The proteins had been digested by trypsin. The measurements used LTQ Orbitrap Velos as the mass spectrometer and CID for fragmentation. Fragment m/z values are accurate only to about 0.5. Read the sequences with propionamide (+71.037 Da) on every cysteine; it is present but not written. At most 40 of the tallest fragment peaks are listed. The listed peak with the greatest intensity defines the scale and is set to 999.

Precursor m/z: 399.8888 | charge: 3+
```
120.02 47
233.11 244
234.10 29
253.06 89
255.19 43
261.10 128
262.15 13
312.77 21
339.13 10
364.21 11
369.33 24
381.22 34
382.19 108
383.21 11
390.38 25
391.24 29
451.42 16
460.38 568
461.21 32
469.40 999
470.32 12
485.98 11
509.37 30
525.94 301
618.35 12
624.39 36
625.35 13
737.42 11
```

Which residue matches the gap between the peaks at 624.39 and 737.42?
The observed gap, 113.03, agrees with the residue mass of leucine or isoleucine (L/I), 113.08.

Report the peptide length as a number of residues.
The peptide has 10 residues.

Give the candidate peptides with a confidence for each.
FLEAIDSFKK [firm, 99%]

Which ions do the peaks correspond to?
233.11 = a2, 255.19 = y4++, 261.10 = b2, 312.77 = y5++, 369.33 = y6++, 390.38 = b3, 460.38 = y8-H2O++, 469.40 = y8++, 509.37 = y4, 525.94 = y9++, 624.39 = y5, 625.35 = y5 isotope, 737.42 = y6

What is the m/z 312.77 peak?
At m/z 312.77: y5++, corresponding to the last 5 residues (DSFKK), charge 2+.

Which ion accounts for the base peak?
m/z 469.40 is labelled y8++, which refers to the last 8 residues (EAIDSFKK), charge 2+.

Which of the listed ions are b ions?
b2 and b3.

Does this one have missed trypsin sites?
After K9; 1 in total.